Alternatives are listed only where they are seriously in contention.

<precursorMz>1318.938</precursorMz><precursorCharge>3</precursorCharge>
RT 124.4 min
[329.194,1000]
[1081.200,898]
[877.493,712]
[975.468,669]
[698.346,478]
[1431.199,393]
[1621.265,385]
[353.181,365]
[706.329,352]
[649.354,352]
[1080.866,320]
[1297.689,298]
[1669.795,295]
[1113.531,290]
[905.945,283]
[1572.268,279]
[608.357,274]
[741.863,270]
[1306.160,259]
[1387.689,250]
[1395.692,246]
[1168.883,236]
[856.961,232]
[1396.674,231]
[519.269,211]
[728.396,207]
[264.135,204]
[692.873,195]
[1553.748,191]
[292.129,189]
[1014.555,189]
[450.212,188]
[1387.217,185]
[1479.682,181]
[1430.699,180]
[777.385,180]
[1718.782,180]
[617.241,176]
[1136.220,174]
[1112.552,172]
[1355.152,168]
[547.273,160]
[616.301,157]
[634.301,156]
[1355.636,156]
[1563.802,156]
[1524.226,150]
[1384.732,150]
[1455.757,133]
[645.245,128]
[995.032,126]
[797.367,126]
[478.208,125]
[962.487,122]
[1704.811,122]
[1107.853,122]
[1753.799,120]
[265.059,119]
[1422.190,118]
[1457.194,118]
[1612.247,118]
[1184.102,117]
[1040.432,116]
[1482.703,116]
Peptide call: (pyro)-QIQPS(ph)PPWSYDQSYQYLGSIASPSVHPATPIS(ph)PGR
Estimated confidence: good, 90%
Could also be: none
Modified residues: cyclisation to pyroglutamate on the N-terminus, phosphorylation on S5 and phosphorylation on S32
Backbone bonds with an ion: 12 of 34
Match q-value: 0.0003
Source protein: Runt-related transcription factor 1 (RUNX1, Q01196)
Species: Homo sapiens
Neutral mass: 3953.792 Da
Order not fixed by the main ion series: Q1-Q3, P4-S5, P7-W8, S9-Y16, G18-I20, P23-H26, P27-T29, P30-S32, P33-R35
Annotated peaks:
internal-YQ-CO	264.14
internal-PS(ph)	265.06
internal-YQ	292.13
y3	329.19
b3	353.18
y6-H3PO4	608.36
b6-H3PO4	616.30
b5	617.24
internal-PS(ph)PPW	645.25
y13-H3PO4++	649.35
y14-H3PO4++	692.87
y13++	698.35
y6	706.33
y15-H3PO4++	728.40
y14++	741.86
y15++	777.39
y18-H3PO4++	856.96
y9-H3PO4	877.49
y18++	905.95
y19++	962.49
y9	975.47
y20-H3PO4++	995.03
y10-H3PO4	1014.56
y23-H3PO4++	1184.10
y13-H3PO4	1297.69
y14-H3PO4	1384.73
y13	1395.69
y27-H3PO4++	1430.70
y27-H3PO4++ isotope	1431.20
y15-H3PO4	1455.76
y27++	1479.68
y14	1482.70
y15	1553.75
y29-H3PO4++	1572.27
y29-H2O++	1612.25
y29++	1621.27
y30++	1669.80

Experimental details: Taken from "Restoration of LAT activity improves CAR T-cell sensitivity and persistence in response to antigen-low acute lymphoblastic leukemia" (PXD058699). Derived from Homo sapiens. Experimental condition: strain: Jurkat (CD22BBz CAR clone) co-incubated with NALM6; material: cells; time: 15 min co-incubation; extract: phosphopeptides (TiO2 and Fe-NTA enrichment); fraction: high pH fraction 11. Proteins were cut into peptides with trypsin. Instrument and fragmentation method: Q Exactive HF-X, HCD.